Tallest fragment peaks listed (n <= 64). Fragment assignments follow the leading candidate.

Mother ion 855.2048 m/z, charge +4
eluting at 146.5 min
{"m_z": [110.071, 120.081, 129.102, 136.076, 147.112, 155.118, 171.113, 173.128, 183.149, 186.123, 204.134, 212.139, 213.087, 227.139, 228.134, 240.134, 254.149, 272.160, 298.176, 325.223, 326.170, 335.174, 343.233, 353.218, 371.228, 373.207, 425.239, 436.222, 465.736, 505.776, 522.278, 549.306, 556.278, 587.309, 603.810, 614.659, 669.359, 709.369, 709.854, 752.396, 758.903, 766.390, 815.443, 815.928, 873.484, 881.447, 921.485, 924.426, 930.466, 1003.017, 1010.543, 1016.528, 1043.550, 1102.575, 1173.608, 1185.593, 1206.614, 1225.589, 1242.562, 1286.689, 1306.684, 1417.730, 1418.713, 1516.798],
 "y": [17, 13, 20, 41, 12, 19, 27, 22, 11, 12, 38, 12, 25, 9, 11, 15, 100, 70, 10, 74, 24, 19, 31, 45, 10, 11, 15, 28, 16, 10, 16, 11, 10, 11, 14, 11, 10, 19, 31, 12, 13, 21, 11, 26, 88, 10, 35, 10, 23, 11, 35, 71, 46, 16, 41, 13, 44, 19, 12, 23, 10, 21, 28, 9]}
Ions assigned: no assignments
Candidates, best first: no peptide assigned
Observed mass: 3416.790 Da

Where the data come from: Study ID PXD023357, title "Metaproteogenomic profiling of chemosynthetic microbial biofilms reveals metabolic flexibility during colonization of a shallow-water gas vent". Conditions of this sample: organism: microbial mat metagenome (Epsilon- and Gammaproteobacteria); material: filamentous microbial biofilm; setting: shallow-water marine gas vent, about 3 m depth; extract: total protein, Laemmli buffer and urea, in-gel trypsin digest; method: label-free nanoLC-MS/MS, C18, Q Exactive HF, data-dependent acquisition. Digestion enzyme: trypsin.